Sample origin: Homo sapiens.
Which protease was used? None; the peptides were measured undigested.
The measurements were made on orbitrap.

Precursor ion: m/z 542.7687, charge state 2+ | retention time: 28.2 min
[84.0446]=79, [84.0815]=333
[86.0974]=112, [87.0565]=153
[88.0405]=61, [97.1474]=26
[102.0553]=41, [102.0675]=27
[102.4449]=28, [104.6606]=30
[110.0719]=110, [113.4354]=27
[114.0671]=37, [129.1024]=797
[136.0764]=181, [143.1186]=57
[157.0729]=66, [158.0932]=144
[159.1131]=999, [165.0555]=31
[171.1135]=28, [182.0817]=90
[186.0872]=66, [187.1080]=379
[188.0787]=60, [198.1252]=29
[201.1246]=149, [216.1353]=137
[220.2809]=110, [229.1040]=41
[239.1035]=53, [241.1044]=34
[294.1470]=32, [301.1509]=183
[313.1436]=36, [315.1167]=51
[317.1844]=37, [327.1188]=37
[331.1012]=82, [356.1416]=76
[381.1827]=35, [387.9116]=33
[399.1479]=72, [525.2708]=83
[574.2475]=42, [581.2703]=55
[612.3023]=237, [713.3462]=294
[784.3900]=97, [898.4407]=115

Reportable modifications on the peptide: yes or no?
No.

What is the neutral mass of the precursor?
(m/z − 1.00728) × 2 = 1083.523 Da.

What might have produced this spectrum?
SVNATSKTGGY
P(correct): 99%
Next best: nothing close

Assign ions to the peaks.
159.1131 -> a2; 187.1080 -> b2; 84.0815 -> imm(K-NH3); 713.3462 -> y7; 612.3023 -> y6; 301.1509 -> b3; 136.0764 -> imm(Y); 87.0565 -> imm(N); 158.0932 -> int(NA-CO); 216.1353 -> int(SK); 898.4407 -> y9; 784.3900 -> y8; 182.0817 -> y1; 525.2708 -> y5; 186.0872 -> int(NA); 239.1035 -> y2; 317.1844 -> int(TSK); 198.1252 -> int(SK-H2O)